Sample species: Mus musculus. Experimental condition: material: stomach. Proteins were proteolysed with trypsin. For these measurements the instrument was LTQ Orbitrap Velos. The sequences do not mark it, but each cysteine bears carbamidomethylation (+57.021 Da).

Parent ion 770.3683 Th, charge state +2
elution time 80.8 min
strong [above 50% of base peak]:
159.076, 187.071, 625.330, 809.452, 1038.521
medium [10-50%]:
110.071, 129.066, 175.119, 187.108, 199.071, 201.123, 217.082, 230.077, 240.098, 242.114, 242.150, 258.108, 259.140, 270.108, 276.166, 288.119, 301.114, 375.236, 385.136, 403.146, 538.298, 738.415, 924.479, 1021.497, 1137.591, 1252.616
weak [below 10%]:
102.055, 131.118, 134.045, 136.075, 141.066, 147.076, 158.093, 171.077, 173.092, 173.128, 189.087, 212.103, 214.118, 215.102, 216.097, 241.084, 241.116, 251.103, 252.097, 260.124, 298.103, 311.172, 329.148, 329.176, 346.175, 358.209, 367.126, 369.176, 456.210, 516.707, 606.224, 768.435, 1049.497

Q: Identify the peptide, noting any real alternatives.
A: {"DATDVNDALSYVTR": 0.99}

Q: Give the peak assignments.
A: 175.119 = y1 | 276.166 = y2 | 375.236 = y3 | 538.298 = y4 | 625.330 = y5 | 738.415 = y6 | 809.452 = y7 | 924.479 = y8 | 1038.521 = y9 | 1137.591 = y10 | 1252.616 = y11 | 187.071 = b2 | 288.119 = b3 | 403.146 = b4 | 158.093 = y1-NH3 | 259.140 = y2-NH3 | 358.209 = y3-NH3 | 1021.497 = y9-NH3 | 270.108 = b3-H2O | 385.136 = b4-H2O | 159.076 = a2 | 260.124 = a3 | 173.092 = internal AT | 173.128 = internal LS-CO | 187.108 = internal DV-CO | 189.087 = internal TD-CO | 199.071 = internal TD-H2O | 201.123 = internal LS | 214.118 = internal VN | 215.102 = internal DV | 217.082 = internal TD | 230.077 = internal ND | 251.103 = internal SY | 301.114 = internal NDA | 329.148 = internal DVN | 136.075 = Y immonium

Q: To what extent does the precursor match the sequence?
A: The error is +0.5 ppm, given a calculated m/z of 770.3679.

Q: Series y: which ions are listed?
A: y1, y2, y3, y4, y5, y6, y7, y8, y9, y10 and y11.